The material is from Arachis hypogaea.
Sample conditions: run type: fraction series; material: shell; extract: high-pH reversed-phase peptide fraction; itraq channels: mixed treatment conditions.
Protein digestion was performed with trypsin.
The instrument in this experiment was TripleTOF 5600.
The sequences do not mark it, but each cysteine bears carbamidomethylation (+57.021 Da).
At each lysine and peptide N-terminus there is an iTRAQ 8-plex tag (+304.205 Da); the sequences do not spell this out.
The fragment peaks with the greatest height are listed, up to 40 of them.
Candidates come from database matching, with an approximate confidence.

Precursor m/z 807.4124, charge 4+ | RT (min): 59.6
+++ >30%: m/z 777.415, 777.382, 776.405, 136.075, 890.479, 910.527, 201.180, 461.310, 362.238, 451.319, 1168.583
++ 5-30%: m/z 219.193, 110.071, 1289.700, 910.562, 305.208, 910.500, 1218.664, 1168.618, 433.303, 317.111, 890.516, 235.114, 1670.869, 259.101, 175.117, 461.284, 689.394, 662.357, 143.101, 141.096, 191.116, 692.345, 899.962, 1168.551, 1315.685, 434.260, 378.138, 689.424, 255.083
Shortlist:
1. GVSNDLYDFIQAFFEEHPQYAK: 90%
Chemical formula: C136[13C]14H216N34[15N]2O43
Theoretical neutral mass: 3225.6232 Da
Error: -0.8 ppm
Explained intensity: 46%
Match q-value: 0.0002
Observed mass: 3225.620 Da
Order not shown by the fragments: S3-D5, Y7-D8, F9-I10, A12-H17, P18-A21
Assigned peaks: 451.319: y1+ | 910.527: y5+ | 1670.869: y11+ | 899.962: y12++ | 692.345: y20++++ | 362.238: b1+ | 461.310: b2+ | 777.415: b5+ | 890.479: b6+ | 1168.583: b8+ | 433.303: a2+ | 317.111: int. SND | 110.071: imm(H) | 136.075: imm(Y)